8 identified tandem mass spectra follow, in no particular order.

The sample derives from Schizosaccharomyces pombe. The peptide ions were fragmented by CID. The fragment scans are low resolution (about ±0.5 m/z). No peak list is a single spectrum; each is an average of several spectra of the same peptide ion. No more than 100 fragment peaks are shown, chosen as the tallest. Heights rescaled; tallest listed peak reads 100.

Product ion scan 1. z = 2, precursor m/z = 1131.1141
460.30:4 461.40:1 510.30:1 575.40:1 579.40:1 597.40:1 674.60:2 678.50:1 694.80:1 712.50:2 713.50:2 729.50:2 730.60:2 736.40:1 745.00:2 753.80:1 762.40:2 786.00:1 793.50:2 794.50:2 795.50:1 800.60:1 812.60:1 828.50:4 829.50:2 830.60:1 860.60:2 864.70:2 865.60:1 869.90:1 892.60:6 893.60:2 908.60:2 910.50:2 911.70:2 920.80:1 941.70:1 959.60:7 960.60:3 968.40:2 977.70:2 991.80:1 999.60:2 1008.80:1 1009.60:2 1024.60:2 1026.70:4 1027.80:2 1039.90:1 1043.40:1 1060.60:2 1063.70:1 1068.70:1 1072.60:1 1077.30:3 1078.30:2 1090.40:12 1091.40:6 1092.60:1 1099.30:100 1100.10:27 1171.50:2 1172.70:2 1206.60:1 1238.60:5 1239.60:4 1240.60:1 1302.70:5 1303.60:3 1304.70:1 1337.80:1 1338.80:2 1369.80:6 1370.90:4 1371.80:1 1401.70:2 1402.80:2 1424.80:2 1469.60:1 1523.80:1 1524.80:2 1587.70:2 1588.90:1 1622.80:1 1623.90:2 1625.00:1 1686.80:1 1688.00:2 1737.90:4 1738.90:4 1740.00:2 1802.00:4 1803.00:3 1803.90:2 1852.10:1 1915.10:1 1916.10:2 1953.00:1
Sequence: LTGM[+15.9949]AFRVPTPDVSVVDLTVK, 0.99
Formula: C101H169N25O31S; Order not fixed by the main ion series: L1-R7, P9-T10, P11-D12, S14-D17, L18-K21
Matched peaks: 460.30 -> y4+, 860.60 -> y8+, 959.60 -> y9+, 1369.80 -> y13+, 793.50 -> b7+, 892.60 -> b8+, 1090.40 -> b10+, 1302.70 -> b12+, 1401.70 -> b13+, 1802.00 -> b17+, 461.40 -> y4+ 13C, 893.60 -> b8+ 13C, 960.60 -> y9+ 13C, 1091.40 -> b10+ 13C, 1303.60 -> b12+ 13C, 1370.90 -> y13+ 13C, 1402.80 -> b13+ 13C, 1803.00 -> b17+ 13C

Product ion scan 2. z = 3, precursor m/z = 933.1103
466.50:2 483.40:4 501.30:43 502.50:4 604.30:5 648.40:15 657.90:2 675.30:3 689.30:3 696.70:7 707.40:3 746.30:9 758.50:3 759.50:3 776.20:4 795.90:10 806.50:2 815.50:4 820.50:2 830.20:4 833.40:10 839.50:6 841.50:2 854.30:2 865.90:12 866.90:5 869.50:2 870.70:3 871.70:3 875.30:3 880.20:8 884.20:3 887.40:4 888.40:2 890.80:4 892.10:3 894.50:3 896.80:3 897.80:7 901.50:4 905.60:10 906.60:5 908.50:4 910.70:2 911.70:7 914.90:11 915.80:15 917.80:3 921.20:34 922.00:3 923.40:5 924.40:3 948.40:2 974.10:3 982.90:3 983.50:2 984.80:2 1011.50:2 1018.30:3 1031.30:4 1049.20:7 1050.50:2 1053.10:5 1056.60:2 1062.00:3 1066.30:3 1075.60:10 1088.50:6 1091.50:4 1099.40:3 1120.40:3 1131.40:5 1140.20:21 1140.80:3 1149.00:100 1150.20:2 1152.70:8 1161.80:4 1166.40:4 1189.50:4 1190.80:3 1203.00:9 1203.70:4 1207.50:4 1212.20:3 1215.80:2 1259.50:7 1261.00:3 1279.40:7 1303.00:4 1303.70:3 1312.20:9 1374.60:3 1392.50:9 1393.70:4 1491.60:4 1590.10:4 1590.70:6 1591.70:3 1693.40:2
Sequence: NM[+15.9949]ITGAATM[+15.9949]DGAIIVVSATDGQM[+15.9949]PQTR, 0.99
Formula: C113H193N33O43S3; Order not fixed by the main ion series: N1-I3, T4-A7, T8-M9, D10-A12, A18-T19, G21-Q22, P24-T26
Matched peaks: 501.30 -> y4+, 648.40 -> y5+, 833.40 -> y7+, 948.40 -> y8+, 1120.40 -> y10+, 1207.50 -> y11+, 1062.00 -> y20++, 1212.20 -> y24++, 675.30 -> b7+, 923.40 -> b9+, 1166.40 -> b12+, 1279.40 -> b13+, 1392.50 -> b14+, 1491.60 -> b15+, 746.30 -> b15++, 1590.70 -> b16+, 795.90 -> b16++, 1075.60 -> b22++, 1149.00 -> b23++, 1312.20 -> b26++, 1203.00 -> y24-H2O++, 865.90 -> b18-H2O++, 1140.20 -> b23-H2O++, 924.40 -> b9+ 13C, 1393.70 -> b14+ 13C, 1591.70 -> b16+ 13C

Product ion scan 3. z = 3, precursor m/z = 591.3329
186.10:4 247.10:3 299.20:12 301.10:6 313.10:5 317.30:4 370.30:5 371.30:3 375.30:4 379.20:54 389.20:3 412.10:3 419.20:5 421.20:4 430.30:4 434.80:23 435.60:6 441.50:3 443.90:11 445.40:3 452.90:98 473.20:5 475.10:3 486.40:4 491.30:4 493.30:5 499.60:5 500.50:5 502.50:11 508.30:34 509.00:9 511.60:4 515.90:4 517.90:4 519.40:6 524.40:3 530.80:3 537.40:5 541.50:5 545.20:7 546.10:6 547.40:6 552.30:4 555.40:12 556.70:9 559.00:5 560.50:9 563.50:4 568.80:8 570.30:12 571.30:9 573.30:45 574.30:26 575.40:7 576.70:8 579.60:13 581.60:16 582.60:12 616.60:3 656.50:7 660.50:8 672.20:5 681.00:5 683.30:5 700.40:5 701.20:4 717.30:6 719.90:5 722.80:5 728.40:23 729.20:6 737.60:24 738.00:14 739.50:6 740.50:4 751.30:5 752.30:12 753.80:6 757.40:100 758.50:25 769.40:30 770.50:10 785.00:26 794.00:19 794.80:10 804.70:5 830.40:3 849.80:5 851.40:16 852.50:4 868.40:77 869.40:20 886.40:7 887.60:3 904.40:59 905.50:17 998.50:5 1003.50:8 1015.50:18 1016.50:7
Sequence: NAILEDIVFPTEIIGK, 0.99
Formula: C82H134N18O25; Order not fixed by the main ion series: N1-A2, L4-I7, T11-E12, I13-K16
Matched peaks: 430.30 -> y4+, 660.50 -> y6+, 757.40 -> y7+, 379.20 -> y7++, 904.40 -> y8+, 452.90 -> y8++, 1003.50 -> y9+, 502.50 -> y9++, 737.60 -> y13++, 794.00 -> y14++, 769.40 -> b7+, 868.40 -> b8+, 434.80 -> b8++, 1015.50 -> b9+, 508.30 -> b9++, 556.70 -> b10++, 443.90 -> y8-H2O++, 752.30 -> b7-NH3+, 851.40 -> b8-NH3+, 299.20 -> b3+ or y3-H2O+, 728.40 -> b13++ or y13-H2O++, 785.00 -> b14++ or y14-H2O++, 758.50 -> y7+ 13C, 770.50 -> b7+ 13C, 852.50 -> b8-NH3+ 13C, 869.40 -> b8+ 13C, 905.50 -> y8+ 13C, 1016.50 -> b9+ 13C

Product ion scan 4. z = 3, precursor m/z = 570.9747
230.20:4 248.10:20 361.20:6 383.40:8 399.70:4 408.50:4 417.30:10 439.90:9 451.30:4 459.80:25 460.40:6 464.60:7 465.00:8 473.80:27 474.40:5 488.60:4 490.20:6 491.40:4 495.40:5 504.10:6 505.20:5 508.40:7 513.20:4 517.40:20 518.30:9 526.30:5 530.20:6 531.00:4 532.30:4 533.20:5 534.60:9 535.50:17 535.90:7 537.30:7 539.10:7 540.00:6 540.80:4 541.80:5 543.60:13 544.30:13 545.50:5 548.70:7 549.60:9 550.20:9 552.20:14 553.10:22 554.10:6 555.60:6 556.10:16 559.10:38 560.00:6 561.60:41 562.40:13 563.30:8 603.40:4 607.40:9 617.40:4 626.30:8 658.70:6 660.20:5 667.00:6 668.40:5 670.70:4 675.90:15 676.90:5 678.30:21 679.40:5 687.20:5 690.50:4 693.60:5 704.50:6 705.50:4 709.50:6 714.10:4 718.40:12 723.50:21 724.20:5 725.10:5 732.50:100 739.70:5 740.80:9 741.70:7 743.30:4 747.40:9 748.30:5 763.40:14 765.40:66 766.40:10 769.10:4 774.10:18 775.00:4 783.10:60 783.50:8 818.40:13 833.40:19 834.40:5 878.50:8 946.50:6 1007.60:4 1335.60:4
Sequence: KQFTAQEISAM[+15.9949]VLTK, 0.99
Formula: C75H127N19O24S; Order not fixed by the main ion series: K1-Q6
Matched peaks: 248.10 -> y2+, 361.20 -> y3+, 460.40 -> y4+, 607.40 -> y5+, 678.30 -> y6+, 765.40 -> y7+, 383.40 -> y7++, 878.50 -> y8+, 439.90 -> y8++, 1007.60 -> y9+, 833.40 -> b7+, 417.30 -> b7++, 946.50 -> b8+, 473.80 -> b8++, 517.40 -> b9++, 553.10 -> b10++, 626.30 -> b11++, 675.90 -> b12++, 732.50 -> b13++, 783.10 -> b14++, 747.40 -> y7-H2O+, 723.50 -> b13-H2O++, 774.10 -> b14-H2O++, 679.40 -> y6+ 13C, 748.30 -> y7-H2O+ 13C, 766.40 -> y7+ 13C, 834.40 -> b7+ 13C

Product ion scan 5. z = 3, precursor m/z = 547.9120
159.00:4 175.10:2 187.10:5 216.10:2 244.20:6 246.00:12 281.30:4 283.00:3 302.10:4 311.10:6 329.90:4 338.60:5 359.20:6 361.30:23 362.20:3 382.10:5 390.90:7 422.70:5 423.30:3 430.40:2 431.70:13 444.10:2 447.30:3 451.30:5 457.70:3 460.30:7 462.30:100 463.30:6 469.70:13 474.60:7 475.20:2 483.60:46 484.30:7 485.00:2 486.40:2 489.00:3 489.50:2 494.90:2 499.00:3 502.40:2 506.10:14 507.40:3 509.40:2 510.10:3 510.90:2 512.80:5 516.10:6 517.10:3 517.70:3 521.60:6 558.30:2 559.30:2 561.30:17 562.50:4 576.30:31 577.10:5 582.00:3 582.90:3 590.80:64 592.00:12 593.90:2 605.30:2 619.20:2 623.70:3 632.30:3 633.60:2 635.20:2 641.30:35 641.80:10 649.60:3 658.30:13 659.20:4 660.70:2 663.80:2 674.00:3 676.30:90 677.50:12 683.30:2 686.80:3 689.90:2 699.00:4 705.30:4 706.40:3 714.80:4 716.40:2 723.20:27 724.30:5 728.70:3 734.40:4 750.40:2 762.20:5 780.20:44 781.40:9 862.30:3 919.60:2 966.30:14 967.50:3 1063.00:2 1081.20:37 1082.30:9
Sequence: IM[+15.9949]ADEFGWDVTDAR, 0.99
Formula: C71H104N18O25S; Order not fixed by the main ion series: I1-E5
Matched peaks: 175.10 -> y1+, 246.00 -> y2+, 361.30 -> y3+, 462.30 -> y4+, 561.30 -> y5+, 676.30 -> y6+, 862.30 -> y7+, 431.70 -> y7++, 576.30 -> b5+, 723.20 -> b6+, 780.20 -> b7+, 966.30 -> b8+, 483.60 -> b8++, 1081.20 -> b9+, 590.80 -> b10++, 641.30 -> b11++, 658.30 -> y6-H2O+, 558.30 -> b5-H2O+, 159.00 -> Imm-W, 362.20 -> y3+ 13C, 463.30 -> y4+ 13C, 724.30 -> b6+ 13C, 1082.30 -> b9+ 13C

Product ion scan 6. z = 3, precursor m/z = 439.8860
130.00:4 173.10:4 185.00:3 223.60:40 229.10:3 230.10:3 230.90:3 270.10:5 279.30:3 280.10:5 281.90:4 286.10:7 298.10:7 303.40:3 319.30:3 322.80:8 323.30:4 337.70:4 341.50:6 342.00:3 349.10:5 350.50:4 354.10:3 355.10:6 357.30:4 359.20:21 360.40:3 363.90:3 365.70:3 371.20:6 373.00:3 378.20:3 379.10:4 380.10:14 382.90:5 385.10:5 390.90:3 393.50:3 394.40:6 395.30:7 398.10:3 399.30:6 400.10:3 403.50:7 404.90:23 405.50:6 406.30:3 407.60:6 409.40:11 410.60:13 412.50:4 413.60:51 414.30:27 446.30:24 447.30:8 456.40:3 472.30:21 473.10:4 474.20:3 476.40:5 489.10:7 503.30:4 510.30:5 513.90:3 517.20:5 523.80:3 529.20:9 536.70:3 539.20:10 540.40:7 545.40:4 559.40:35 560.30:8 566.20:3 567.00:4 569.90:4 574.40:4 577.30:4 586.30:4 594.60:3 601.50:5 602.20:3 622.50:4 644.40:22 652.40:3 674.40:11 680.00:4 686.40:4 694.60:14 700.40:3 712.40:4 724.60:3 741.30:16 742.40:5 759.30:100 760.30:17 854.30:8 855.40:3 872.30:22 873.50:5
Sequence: REWGDDIPTTK, 0.99
Formula: C57H88N16O20; Order not fixed by the main ion series: R1-E2, P8-K11
Matched peaks: 446.30 -> y4+, 223.60 -> y4++, 559.40 -> y5+, 674.40 -> y6+, 286.10 -> b2+, 472.30 -> b3+, 529.20 -> b4+, 644.40 -> b5+, 759.30 -> b6+, 380.10 -> b6++, 872.30 -> b7+, 741.30 -> b6-H2O+, 447.30 -> y4+ 13C, 473.10 -> b3+ 13C, 560.30 -> y5+ 13C, 742.40 -> b6-H2O+ 13C, 760.30 -> b6+ 13C

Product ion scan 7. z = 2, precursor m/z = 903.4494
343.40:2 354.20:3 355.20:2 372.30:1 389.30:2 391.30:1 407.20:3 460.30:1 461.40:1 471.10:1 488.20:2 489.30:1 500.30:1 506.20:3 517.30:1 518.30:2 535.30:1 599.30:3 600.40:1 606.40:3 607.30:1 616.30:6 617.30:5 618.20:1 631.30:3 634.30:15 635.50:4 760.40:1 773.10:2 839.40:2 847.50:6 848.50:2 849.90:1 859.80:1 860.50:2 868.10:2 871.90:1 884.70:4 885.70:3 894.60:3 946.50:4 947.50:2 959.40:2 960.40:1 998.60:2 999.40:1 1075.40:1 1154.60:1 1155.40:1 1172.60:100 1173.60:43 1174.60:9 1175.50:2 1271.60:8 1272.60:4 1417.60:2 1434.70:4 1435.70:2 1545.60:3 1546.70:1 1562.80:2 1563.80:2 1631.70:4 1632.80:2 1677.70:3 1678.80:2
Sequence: KDQYVPEVSELEVDR, 0.99
Formula: C78H124N20O29; Order not fixed by the main ion series: P6-E7, L11-D14
Matched peaks: 631.30 -> y5+, 760.40 -> y6+, 847.50 -> y7+, 946.50 -> y8+, 1172.60 -> y10+, 1271.60 -> y11+, 1434.70 -> y12+, 1562.80 -> y13+, 1677.70 -> y14+, 634.30 -> b5+, 860.50 -> b7+, 959.40 -> b8+, 1631.70 -> b14+, 354.20 -> b3-H2O+, 616.30 -> b5-H2O+, 606.40 -> a5+, 894.60 -> parent-H2O++, 848.50 -> y7+ 13C, 947.50 -> y8+ 13C, 960.40 -> b8+ 13C, 1173.60 -> y10+ 13C, 1272.60 -> y11+ 13C, 1435.70 -> y12+ 13C, 1563.80 -> y13+ 13C, 1632.80 -> b14+ 13C, 1678.80 -> y14+ 13C

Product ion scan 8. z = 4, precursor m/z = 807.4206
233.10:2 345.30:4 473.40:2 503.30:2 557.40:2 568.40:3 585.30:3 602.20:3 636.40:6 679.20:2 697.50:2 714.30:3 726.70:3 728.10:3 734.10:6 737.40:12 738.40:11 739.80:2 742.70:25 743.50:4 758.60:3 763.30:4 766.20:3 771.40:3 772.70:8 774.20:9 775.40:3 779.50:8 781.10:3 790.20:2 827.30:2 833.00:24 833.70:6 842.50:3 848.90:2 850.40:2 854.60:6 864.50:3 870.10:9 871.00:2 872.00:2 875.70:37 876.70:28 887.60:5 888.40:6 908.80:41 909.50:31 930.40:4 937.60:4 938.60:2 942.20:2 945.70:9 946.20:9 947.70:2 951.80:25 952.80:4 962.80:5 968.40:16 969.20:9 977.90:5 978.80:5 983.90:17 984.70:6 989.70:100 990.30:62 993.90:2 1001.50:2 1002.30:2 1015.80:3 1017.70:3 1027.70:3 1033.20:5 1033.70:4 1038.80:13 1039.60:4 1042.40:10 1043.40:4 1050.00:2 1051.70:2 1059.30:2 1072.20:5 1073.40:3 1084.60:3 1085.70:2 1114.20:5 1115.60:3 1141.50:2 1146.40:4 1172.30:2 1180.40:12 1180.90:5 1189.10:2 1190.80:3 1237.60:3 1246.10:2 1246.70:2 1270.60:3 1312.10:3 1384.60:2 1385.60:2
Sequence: LFNQVEIRPEM[+15.9949]IGHYLGEFSITYKPTK, 0.99
Formula: C149H228N36O42S; Order not fixed by the main ion series: I7-R8, P9-G13, Y15-L16, G17-E18, P25-K27
Matched peaks: 345.30 -> y3+, 473.40 -> y4+, 636.40 -> y5+, 737.40 -> y6+, 850.40 -> y7+, 937.60 -> y8+, 1084.60 -> y9+, 1270.60 -> y11+, 774.20 -> y13++, 842.50 -> y14++, 1114.20 -> y19++, 833.00 -> y21+++, 875.70 -> y22+++, 908.80 -> y23+++, 951.80 -> y24+++, 989.70 -> y25+++, 1038.80 -> y26+++, 503.30 -> b4+, 602.20 -> b5+, 1072.20 -> b18++, 1189.10 -> b20++, 945.70 -> y24-H2O+++, 585.30 -> b5-NH3+, 714.30 -> b6-NH3+, 938.60 -> y8+ 13C, 1085.70 -> y9+ 13C